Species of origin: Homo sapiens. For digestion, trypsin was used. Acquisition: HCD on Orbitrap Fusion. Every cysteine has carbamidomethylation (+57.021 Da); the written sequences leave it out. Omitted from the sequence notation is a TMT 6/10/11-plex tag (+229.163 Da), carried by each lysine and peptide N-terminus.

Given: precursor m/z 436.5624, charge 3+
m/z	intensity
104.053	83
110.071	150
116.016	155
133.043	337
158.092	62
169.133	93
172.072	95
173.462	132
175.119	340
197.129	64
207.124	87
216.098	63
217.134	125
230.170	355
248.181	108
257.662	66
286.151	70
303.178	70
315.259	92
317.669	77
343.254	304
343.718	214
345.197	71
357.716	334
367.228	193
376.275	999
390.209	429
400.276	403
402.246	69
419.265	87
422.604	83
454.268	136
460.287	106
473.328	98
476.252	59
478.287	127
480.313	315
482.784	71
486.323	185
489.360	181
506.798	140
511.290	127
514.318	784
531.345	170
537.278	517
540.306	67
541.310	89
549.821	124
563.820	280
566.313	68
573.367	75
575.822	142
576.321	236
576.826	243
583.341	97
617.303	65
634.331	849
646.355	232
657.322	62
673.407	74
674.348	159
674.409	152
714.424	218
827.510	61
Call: IGNCPFSQR
Probability: 0.99
Close rivals: -
Calculated mass: 1306.6655 Da
Precursor mass error: -0.1 ppm
Matched intensity: 44%
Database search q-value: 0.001
Precursor neutral mass: 1306.665 Da
Marked peaks:
175.119 y1
303.178 y2
390.209 y3
537.278 y4
634.331 y5
317.669 y5^2
343.254 b1
400.276 b2
514.318 b3
674.348 b4
158.092 y1-NH3
286.151 y2-NH3
617.303 y5-NH3
657.322 b4-NH3
315.259 a1
486.323 a3
646.355 a4
133.043 imm C(cam)
230.170 cleaved tag